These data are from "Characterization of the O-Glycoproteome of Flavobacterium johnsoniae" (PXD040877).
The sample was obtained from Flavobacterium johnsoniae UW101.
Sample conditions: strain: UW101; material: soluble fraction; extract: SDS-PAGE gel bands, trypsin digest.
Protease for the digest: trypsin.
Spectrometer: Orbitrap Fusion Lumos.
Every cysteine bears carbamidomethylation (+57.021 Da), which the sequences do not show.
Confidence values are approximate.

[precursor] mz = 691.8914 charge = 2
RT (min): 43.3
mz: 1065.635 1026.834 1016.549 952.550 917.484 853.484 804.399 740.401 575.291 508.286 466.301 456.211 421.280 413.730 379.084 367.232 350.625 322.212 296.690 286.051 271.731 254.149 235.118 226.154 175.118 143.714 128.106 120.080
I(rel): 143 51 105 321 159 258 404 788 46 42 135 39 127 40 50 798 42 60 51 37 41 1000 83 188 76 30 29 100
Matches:
1) [Delta:H(2)C(2)]-INIVIPM[Oxidation]AGLGSR, 35%
Observed mass: 1381.768 Da
Fragment matches: 254.15 b2 | 367.23 b3 | 740.40 y8-CH4SO | 804.40 y8 | 952.55 y10-CH4SO | 853.48 y9-CH4SO | 226.15 a2 | 917.48 y9 | 1065.64 y11-CH4SO | 466.30 b4 | 1016.55 y10 | 175.12 y1